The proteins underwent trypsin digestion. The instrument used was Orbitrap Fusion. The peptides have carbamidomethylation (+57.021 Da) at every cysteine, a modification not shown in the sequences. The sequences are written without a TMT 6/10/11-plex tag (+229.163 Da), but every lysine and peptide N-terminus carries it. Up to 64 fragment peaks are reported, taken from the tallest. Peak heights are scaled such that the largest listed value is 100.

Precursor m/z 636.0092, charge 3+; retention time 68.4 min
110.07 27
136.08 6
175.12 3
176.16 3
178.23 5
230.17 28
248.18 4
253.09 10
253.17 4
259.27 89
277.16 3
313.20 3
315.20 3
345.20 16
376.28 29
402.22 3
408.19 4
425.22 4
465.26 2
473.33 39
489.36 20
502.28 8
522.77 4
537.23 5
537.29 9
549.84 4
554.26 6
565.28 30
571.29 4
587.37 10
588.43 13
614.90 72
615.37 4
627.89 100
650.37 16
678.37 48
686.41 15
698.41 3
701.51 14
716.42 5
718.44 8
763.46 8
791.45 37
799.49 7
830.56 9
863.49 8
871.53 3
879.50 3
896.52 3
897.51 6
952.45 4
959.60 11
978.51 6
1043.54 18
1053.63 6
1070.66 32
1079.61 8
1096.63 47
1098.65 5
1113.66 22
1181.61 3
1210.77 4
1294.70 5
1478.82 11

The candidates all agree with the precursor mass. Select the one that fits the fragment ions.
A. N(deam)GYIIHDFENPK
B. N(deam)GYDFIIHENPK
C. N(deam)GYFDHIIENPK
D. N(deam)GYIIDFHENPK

Candidate A: N(deam)GYIIHDFENPK. Matching the b and y ions to the spectrum gives 12 for A, 7 for B, 7 for C and 9 for D.

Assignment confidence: very strong, 99%
Peak labels:
ion	m/z
imm(H)	110.07
imm(Y)	136.08
whole tag	230.17
b1	345.20
y1	376.28
b2	402.22
y2	473.33
a3	537.29
b3	565.28
y3	587.37
a4	650.37
b4	678.37
y4-H2O	698.41
y4	716.42
a5	763.46
b5	791.45
y5	863.49
y6	978.51
b7	1043.54